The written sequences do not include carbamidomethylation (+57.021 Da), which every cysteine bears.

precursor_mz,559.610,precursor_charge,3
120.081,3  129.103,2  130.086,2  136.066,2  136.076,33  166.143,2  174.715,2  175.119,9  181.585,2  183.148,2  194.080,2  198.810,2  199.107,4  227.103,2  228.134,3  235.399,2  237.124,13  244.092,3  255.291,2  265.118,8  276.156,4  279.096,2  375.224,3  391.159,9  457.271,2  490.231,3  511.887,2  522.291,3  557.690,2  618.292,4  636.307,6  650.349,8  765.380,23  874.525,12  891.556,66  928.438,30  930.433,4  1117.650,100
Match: TYVQSGIYDQFVEK (0.99)
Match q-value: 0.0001 | Protein: Aldehyde dehydrogenase X, mitochondrial-like isoform X1 (LOC113497199, A0A7E5VVR5) | Position in protein: 297-310 | Observed mass: 1675.808 Da | Residues the ladder does not order: T1-Y2, V3-G6, E13-K14
Assignments:
y2 276.156
y3 375.224
y4 522.291
y5 650.349
y6 765.380
y7 928.438
b2 265.118
b6 636.307
y1-18 129.103
y1-17 130.086
b6-18 618.292
a2 237.124
internal DQF 391.159
internal DQFV 490.231
Imm-F 120.081
Imm-Y 136.076

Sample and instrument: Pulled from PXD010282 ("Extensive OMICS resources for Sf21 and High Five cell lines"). Species in the dataset: Spodoptera frugiperda and Trichoplusia ni. Protease: trypsin. Note that fragments of known charge are reported as if singly charged.